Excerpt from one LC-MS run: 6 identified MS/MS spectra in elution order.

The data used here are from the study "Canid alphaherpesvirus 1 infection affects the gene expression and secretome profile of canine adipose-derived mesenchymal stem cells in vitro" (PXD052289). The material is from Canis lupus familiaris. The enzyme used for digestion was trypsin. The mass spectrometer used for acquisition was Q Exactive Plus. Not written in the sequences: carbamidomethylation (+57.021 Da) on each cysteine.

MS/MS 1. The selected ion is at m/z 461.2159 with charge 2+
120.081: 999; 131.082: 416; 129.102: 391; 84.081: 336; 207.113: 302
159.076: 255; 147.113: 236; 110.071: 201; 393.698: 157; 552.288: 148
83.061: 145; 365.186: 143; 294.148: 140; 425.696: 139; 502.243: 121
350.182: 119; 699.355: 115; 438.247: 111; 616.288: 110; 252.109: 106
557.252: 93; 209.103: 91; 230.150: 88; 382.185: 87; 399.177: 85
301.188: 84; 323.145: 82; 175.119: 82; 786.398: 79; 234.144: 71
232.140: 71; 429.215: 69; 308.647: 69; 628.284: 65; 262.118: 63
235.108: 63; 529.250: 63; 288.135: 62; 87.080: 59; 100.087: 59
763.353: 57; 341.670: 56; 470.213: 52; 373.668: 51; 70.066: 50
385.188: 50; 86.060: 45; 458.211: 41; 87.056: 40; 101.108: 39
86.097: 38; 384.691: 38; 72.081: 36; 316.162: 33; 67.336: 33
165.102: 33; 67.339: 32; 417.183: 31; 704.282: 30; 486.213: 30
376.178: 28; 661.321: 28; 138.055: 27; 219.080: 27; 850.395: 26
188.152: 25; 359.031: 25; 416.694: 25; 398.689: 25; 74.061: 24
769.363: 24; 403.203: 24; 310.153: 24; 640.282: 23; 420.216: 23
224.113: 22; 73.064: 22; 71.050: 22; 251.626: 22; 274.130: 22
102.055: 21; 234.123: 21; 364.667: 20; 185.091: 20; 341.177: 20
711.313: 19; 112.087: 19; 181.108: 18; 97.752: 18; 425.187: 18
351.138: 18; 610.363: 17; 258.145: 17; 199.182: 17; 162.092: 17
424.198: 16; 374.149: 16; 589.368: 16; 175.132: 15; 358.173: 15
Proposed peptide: ASFNHAM[Oxidation]K
Reliability: 0.99
Monoisotopic mass: 920.4174 Da
Peak labels:
84.081,immonium K-NH3
87.056,immonium N
101.108,immonium K
110.071,immonium H
120.081,immonium F
129.102,y1-H2O
131.082,a2
147.113,y1
159.076,b2
181.108,HA-CO internal
207.113,SF-CO internal
209.103,HA internal
219.080,AM[Oxidation] internal
224.113,NH-CO internal
230.150,y2-CH4SO
234.123,FN-CO internal
235.108,SF internal
251.626,y4^2+
252.109,NH internal
262.118,FN internal
288.135,b3-H2O
294.148,y2
301.188,y3-CH4SO
308.647,y5^2+
323.145,NHA internal
350.182,y6-CH4SO^2+
365.186,y3
373.668,y6-NH3^2+
382.185,y6^2+
393.698,y7-CH4SO^2+
399.177,FNH internal
416.694,y7-H2O^2+
417.183,y7-NH3^2+
425.696,y7^2+
429.215,prec-CH4SO^2+
438.247,y4-CH4SO
470.213,FNHA internal
486.213,SFNH internal
502.243,y4
529.250,a5
552.288,y5-CH4SO
557.252,b5
616.288,y5
628.284,b6
699.355,y6-CH4SO
763.353,y6
850.395,y7

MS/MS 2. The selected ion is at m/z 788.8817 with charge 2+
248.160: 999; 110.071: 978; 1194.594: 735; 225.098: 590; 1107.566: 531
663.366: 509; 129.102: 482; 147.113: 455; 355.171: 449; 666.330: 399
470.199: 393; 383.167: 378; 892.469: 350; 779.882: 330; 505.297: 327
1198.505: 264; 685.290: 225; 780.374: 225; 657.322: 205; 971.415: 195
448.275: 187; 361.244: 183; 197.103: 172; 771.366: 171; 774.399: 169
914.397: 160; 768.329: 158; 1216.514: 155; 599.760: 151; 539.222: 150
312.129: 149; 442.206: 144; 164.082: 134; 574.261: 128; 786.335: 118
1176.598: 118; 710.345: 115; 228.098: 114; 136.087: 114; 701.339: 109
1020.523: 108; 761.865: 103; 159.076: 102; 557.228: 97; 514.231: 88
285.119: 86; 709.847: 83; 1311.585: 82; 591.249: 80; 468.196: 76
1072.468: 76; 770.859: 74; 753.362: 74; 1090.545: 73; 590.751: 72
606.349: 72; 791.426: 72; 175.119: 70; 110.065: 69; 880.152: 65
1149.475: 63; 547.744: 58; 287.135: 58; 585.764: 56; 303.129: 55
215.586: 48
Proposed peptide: ASSHSSQTQGTGSITK
Reliability: 0.99
Monoisotopic mass: 1575.7489 Da
Species: Canis lupus
Peak labels:
110.071,immonium H
129.102,y1-H2O
147.113,y1
159.076,b2
197.103,SH-CO internal
225.098,SH internal
228.098,b3-H2O
248.160,y2
285.119,SSQ-H2O internal
287.135,TQG internal
303.129,SSQ internal
312.129,SSH internal
355.171,a4
361.244,y3
383.167,b4
442.206,a5
448.275,y4
470.199,b5
505.297,y5
539.222,b6-H2O
557.228,b6
599.760,b13-H2O^2+
606.349,y6
657.322,y13-H2O^2+
663.366,y7
666.330,y13^2+
685.290,b7
701.339,y14-NH3^2+
709.847,y14^2+
710.345,y14^2+ iso1
753.362,y15^2+
768.329,b8-H2O
774.399,y8-NH3
779.882,prec-H2O^2+
780.374,prec-NH3^2+
786.335,b8
791.426,y8
892.469,y9
914.397,b9
971.415,b10
1020.523,y10
1072.468,b11
1090.545,y11-NH3
1107.566,y11
1194.594,y12
1198.505,b13-H2O
1216.514,b13
1311.585,b14-H2O

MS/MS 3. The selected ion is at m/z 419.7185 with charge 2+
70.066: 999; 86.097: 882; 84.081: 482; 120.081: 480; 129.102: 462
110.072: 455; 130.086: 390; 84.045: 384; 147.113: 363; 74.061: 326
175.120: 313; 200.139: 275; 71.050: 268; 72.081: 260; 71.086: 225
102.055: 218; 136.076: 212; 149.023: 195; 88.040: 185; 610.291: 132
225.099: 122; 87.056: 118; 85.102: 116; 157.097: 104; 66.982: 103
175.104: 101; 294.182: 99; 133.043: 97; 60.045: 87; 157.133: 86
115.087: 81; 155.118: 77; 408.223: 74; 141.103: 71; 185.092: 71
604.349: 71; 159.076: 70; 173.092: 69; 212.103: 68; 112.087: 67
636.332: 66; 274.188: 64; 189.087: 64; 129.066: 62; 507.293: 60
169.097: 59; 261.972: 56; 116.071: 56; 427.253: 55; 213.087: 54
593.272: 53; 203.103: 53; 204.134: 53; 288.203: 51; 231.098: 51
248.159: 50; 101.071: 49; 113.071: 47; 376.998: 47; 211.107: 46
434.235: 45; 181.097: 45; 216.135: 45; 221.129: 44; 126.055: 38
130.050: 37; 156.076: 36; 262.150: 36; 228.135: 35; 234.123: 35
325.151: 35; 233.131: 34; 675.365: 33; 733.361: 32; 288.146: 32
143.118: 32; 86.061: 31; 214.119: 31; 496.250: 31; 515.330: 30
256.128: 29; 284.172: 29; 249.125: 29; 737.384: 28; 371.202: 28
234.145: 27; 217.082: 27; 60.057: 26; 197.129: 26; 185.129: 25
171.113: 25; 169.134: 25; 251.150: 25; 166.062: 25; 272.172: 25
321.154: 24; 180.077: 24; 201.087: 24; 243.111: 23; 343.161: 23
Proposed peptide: TTEVNFK
Reliability: 0.99
Monoisotopic mass: 837.4232 Da
Species: Canis lupus
Peak labels:
72.081,immonium V
74.061,a1
84.045,immonium E-H2O
84.081,immonium K-NH3
87.056,immonium N
102.055,immonium E
120.081,immonium F
129.102,y1-H2O
130.086,y1-NH3
147.113,y1
185.092,b2-H2O
203.103,b2
294.182,y2
325.151,EVN-H2O internal
343.161,EVN internal
408.223,y3
507.293,y4
636.332,y5
737.384,y6

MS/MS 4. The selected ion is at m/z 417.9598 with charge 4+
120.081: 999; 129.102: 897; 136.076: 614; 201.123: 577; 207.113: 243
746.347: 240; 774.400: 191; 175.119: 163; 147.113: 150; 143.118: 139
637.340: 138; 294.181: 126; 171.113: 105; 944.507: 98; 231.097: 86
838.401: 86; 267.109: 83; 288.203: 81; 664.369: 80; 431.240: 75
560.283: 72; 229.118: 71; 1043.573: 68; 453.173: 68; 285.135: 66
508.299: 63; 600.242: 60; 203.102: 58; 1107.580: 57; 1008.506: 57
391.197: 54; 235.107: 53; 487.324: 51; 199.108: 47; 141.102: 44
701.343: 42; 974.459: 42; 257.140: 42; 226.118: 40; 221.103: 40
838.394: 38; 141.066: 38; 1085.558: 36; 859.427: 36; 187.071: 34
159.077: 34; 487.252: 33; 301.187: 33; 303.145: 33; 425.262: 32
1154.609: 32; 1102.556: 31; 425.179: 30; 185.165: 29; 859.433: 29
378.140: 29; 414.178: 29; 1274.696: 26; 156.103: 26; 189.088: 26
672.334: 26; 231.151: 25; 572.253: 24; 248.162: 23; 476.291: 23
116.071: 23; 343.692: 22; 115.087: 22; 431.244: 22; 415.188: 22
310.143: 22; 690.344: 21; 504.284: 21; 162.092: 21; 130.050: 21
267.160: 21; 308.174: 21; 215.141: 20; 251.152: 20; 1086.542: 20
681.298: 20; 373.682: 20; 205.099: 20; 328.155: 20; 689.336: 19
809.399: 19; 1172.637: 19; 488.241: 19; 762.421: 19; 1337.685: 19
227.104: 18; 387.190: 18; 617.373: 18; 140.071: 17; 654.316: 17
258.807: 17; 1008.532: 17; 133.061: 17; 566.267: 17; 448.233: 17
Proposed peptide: YAPTEVGLHEM[Oxidation]HIR
Reliability: 0.99
Monoisotopic mass: 1667.8090 Da
Species: Canis lupus
Peak labels:
136.076,immonium Y
175.119,y1
207.113,a2
235.107,b2
288.203,y2
425.262,y3
508.299,y4-CH4SO
637.340,y5-CH4SO
701.343,y5
774.400,y6-CH4SO
838.401,y6
944.507,y8-CH4SO
1008.506,y8
1043.573,y9-CH4SO
1107.580,y9
Likely interfering peptide: FKDLGEEHFK/3 at m/z 417.21, with y1 147.113, y2 294.181, b3 391.197, y3 431.240, b4 504.284, y4 560.283, b6 690.344, y6 746.347, y7 859.433, y8 974.459, y9 1102.556

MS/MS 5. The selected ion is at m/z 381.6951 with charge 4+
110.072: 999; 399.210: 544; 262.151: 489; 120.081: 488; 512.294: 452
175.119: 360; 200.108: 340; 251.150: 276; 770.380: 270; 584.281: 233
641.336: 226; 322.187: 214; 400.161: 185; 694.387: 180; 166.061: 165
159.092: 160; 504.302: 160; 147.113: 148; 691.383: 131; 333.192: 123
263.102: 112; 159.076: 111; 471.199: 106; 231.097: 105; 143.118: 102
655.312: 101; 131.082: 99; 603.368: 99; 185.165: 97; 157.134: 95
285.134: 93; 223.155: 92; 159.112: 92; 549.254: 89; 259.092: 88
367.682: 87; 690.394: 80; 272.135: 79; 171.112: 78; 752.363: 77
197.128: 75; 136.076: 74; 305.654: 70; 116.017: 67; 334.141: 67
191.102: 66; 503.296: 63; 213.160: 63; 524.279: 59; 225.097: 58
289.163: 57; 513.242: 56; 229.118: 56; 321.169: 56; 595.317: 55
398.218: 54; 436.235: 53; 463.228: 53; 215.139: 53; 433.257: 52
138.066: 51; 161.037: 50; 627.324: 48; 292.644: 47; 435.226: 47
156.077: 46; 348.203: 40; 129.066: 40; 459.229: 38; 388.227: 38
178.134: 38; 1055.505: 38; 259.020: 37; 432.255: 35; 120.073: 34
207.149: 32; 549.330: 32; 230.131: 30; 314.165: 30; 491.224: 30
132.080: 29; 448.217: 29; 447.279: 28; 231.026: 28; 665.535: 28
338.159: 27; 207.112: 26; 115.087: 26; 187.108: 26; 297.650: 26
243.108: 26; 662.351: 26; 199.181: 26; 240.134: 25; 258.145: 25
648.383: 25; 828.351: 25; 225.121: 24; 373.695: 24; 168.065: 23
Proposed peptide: ALHFDAVEEIHSR
Reliability: 0.99
Monoisotopic mass: 1522.7528 Da
Peak labels:
110.072,immonium H
120.081,immonium F
143.118,AV-CO internal
157.134,a2
171.112,AV internal
175.119,y1
191.102,y3-H2O^2+
200.108,y3^2+
223.155,LH-CO internal
225.097,HS internal
229.118,VE internal
231.097,EE-CO internal
251.150,LH internal
259.092,EE internal
262.151,y2
263.102,FD internal
285.134,HF internal
292.644,b5^2+
314.165,y8^3+
321.169,y5^2+
322.187,b3
334.141,FDA internal
398.218,LHF internal
399.210,y3
400.161,HFD internal
435.226,y7^2+
471.199,HFDA internal
512.294,y4
513.242,LHFD internal
584.281,b5
627.324,a6
641.336,y5
655.312,b6
752.363,y6-H2O
770.380,y6
1055.505,y9

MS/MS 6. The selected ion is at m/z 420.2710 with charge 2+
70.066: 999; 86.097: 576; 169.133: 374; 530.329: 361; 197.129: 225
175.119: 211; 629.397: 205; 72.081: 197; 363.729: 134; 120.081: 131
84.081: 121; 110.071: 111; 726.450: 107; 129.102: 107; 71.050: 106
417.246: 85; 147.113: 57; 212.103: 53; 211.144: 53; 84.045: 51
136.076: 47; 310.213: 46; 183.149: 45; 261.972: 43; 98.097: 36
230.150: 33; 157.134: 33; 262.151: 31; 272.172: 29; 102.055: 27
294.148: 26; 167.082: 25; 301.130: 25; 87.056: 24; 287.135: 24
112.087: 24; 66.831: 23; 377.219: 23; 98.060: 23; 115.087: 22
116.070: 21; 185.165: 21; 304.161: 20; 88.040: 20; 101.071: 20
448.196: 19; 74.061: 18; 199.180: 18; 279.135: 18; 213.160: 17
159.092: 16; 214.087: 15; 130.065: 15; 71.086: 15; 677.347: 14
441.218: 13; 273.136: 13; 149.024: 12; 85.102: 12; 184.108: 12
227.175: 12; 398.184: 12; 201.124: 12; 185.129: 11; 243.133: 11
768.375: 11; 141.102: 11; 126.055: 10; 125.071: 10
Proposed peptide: IPVIIER
Reliability: 0.99
Monoisotopic mass: 838.5276 Da
Peak labels:
70.066,immonium P
72.081,immonium V
84.045,immonium E-H2O
86.097,immonium L/I
102.055,immonium E
112.087,immonium R-NH3
169.133,PV-CO internal
175.119,y1
183.149,a2
185.165,VI-CO internal
197.129,PV internal
199.180,II-CO internal
211.144,b2
213.160,VI internal
227.175,II internal
243.133,IE internal
287.135,y2-NH3
304.161,y2
310.213,b3
363.729,y6^2+
417.246,y3
530.329,y4
629.397,y5
726.450,y6